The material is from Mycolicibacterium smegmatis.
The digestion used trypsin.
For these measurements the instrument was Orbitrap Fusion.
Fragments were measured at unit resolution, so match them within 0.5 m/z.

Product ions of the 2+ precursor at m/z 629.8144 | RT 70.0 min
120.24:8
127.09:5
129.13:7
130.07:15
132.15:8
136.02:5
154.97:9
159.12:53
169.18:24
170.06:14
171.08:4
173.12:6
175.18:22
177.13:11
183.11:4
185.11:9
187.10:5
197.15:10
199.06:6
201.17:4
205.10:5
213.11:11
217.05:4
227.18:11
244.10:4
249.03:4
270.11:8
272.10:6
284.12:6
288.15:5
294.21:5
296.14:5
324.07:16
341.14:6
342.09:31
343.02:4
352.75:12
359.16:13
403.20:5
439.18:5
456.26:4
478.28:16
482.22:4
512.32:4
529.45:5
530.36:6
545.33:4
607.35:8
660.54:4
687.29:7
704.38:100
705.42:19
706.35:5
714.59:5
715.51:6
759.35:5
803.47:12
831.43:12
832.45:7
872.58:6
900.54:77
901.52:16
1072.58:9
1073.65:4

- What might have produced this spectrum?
  WGDPVPEGFVR - 99%

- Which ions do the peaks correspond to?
  704.38 (y6), 900.54 (y8), 175.18 (y1), 705.42 (y6 M+1), 478.28 (y4), 901.52 (y8 M+1), 359.16 (b3), 352.75 (y6++), 803.47 (y7), 1072.58 (y10), 120.24 (imm(F)), 607.35 (y5), 687.29 (y6-NH3), 341.14 (b3-H2O), 403.20 (y3-H2O), 244.10 (b2), 456.26 (b4), 1073.65 (y10 M+1)